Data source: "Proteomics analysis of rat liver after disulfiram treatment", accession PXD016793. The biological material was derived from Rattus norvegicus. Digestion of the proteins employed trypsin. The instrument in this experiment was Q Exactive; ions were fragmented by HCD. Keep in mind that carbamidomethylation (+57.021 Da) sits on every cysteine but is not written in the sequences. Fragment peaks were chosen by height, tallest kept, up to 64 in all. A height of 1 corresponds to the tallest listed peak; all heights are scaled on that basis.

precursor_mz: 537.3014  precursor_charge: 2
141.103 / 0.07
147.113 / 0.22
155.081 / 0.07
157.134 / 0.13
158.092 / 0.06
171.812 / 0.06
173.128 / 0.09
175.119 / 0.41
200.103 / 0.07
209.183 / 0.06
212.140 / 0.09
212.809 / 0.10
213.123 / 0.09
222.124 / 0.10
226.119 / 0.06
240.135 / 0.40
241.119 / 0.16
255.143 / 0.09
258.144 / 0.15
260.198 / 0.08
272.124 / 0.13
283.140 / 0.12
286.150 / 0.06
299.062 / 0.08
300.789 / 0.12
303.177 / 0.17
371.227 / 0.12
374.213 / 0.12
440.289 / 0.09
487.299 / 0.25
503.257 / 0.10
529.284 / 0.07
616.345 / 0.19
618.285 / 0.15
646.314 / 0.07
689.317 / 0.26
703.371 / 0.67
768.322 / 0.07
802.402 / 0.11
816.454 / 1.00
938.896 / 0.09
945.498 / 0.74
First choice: KELSEIAQR (very high, 99%)
Modifications: none
Calculated monoisotopic mass: 1072.5877 Da
Intensity explained: 62%
Cleavages seen: 8 of 8
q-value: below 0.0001
Protein match: Fructose-bisphosphate aldolase B (Aldob, P00884)
Location: 14-22
Stretches of unproven order: none
Matched peaks: 158.092 (y1-NH3); 175.119 (y1); 200.103 (AQ internal); 240.135 (b2-H2O); 241.119 (b2-NH3); 258.144 (b2); 286.150 (y2-NH3); 303.177 (y2); 371.227 (b3); 374.213 (y3); 487.299 (y4); 616.345 (y5); 703.371 (y6); 816.454 (y7); 945.498 (y8)